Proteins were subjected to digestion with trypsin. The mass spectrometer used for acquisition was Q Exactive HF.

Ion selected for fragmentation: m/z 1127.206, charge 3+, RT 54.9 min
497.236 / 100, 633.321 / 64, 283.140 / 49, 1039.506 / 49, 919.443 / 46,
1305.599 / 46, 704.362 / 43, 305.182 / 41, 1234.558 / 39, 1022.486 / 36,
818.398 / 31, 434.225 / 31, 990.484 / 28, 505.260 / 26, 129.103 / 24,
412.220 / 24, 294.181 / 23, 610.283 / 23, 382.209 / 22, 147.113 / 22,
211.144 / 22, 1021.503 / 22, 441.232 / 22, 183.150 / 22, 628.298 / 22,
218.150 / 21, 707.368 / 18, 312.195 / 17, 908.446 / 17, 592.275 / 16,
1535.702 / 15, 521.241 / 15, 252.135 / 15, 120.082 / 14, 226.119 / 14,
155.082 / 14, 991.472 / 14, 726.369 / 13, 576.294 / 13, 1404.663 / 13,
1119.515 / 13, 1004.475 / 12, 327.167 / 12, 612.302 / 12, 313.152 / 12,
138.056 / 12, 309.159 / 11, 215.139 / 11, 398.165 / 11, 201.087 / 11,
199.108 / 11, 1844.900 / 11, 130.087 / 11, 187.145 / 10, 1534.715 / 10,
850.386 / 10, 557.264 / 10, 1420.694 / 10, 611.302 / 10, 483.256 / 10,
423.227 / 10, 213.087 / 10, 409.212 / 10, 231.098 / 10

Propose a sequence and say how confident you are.
GPATTEAPTNVPGQVDPLTEVADEATNAGAAESAK
Est. probability: 99%

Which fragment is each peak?
129.103 = y1-H2O, 130.087 = y1-NH3, 147.113 = y1, 155.082 = b2, 183.150 = int(PL-CO), 187.145 = int(LT-CO), 199.108 = int(PT), 201.087 = int(EA), 211.144 = int(PL), 213.087 = int(DP), 215.139 = int(LT), 218.150 = y2, 226.119 = b3, 231.098 = int(TE), 283.140 = int(PGQ), 294.181 = int(PLT-H2O), 305.182 = y3, 309.159 = b4-H2O, 312.195 = int(PLT), 313.152 = int(PTN), 327.167 = b4, 382.209 = int(VPGQ), 412.220 = int(PTNV), 434.225 = y4, 441.232 = int(PLTE), 497.236 = int(PGQVD), 505.260 = y5, 557.264 = b6, 576.294 = y6, 610.283 = b7-H2O, 628.298 = b7, 633.321 = y7, 704.362 = y8, 818.398 = y9, 919.443 = y10, 990.484 = y11, 1021.503 = b11-H2O, 1022.486 = b11-NH3, 1039.506 = b11, 1119.515 = y12, 1234.558 = y13, 1305.599 = y14, 1404.663 = y15, 1420.694 = b15, 1844.900 = y19

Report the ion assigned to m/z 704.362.
Ion: y8. m/z: 704.362. Corresponds to the last 8 residues (AGAAESAK), charge 1+.

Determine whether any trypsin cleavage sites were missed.
It has none.